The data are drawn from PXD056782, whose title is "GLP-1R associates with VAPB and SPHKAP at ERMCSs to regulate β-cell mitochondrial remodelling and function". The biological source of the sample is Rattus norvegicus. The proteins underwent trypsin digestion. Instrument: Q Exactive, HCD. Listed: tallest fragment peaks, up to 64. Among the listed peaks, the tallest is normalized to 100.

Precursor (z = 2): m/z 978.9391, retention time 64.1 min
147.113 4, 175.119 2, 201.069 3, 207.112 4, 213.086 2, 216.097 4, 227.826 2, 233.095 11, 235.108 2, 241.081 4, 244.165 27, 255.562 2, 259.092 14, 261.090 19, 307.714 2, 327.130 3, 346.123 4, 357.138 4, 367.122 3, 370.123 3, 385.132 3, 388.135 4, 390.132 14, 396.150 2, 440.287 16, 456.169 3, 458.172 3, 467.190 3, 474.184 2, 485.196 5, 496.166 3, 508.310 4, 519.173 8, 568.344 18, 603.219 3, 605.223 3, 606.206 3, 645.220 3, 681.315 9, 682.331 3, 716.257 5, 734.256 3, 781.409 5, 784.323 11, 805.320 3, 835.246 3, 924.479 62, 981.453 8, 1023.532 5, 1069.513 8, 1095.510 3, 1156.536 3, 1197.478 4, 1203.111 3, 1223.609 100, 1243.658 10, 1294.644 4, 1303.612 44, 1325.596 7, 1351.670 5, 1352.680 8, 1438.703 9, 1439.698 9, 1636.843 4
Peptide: MEEESGAPCVPSGN[+0.9840]GAPVPK
Posterior probability: 95%
Chemical formula: C81H129N21O31S2
Precursor mass error: +1.6 ppm
Intensity explained: 64%
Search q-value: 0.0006
From protein: Heterogeneous nuclear ribonucleoprotein M (Hnrnpm, Q62826)
Location: 18-37
Species: Rattus norvegicus
Residues whose order the peaks leave open: M1-E2, P8-V10, P11-N14, G15-A16, P17-V18
What each peak is: 147.11 [y1], 201.07 [PC internal], 216.10 [SGA internal], 233.10 [a2], 241.08 [EE-H2O internal], 244.17 [y2], 259.09 [EE internal], 261.09 [b2], 346.12 [EES internal], 357.14 [PSGN[+0.9840] internal], 370.12 [EEE-H2O internal], 388.14 [EEE internal], 390.13 [b3], 440.29 [y4], 485.20 [PSGN[+0.9840]GA internal], 519.17 [b4], 568.34 [y6], 606.21 [b5], 645.22 [b6-H2O], 716.26 [b7-H2O], 924.48 [y10], 1223.61 [y13], 1294.64 [y14], 1351.67 [y15], 1438.70 [y16], 1439.70 [y16 M+1]